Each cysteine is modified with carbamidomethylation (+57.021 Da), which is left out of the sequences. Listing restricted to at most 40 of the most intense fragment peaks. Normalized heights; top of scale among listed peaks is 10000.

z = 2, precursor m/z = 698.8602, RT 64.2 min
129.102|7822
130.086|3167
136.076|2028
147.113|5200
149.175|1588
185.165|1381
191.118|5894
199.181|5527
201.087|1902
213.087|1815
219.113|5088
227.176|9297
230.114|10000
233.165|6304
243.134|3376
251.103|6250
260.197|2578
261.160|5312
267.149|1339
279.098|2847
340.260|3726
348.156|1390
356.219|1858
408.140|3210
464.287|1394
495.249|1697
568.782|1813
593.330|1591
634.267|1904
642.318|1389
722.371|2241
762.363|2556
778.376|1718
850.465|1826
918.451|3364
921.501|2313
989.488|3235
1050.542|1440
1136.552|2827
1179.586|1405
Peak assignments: 147.113 = y1; 634.267 = y5; 762.363 = y6; 918.451 = y8; 989.488 = y9; 495.249 = y9²⁺; 1136.552 = y10; 568.782 = y10²⁺; 642.318 = y11²⁺; 261.160 = b2; 129.102 = y1-H2O; 130.086 = y1-NH3; 233.165 = a2
Top candidate: IFFAGVKEENDK - 0.99
Chemical formula: C64H97N15O20
Theoretical neutral mass: 1395.7034 Da
Explained intensity: 35%
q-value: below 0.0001
Protein match: Phosphoribosylamine--glycine ligase (purD, Q8REV7)
Order not shown by the fragments: G5-V6, E8-D11
Probable co-eluting peptide: FAEEAKEEGFLK, 2+, precursor 699.35. Ions: 219.113 = b2; 260.197 = y2; 348.156 = b3; 464.287 = y4; 593.330 = y5; 722.371 = y6; 850.465 = y7; 921.501 = y8; 1050.542 = y9; 1179.586 = y10

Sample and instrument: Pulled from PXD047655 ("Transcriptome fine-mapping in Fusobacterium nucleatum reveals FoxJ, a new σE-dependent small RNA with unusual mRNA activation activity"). Sample from Fusobacterium nucleatum subsp. nucleatum ATCC 23726. The sample: strain: ATCC 23726; material: cells; genome: NZ_CP028109.1. Enzymatic digestion was performed using trypsin. Spectra from Orbitrap Fusion, fragmentation method HCD.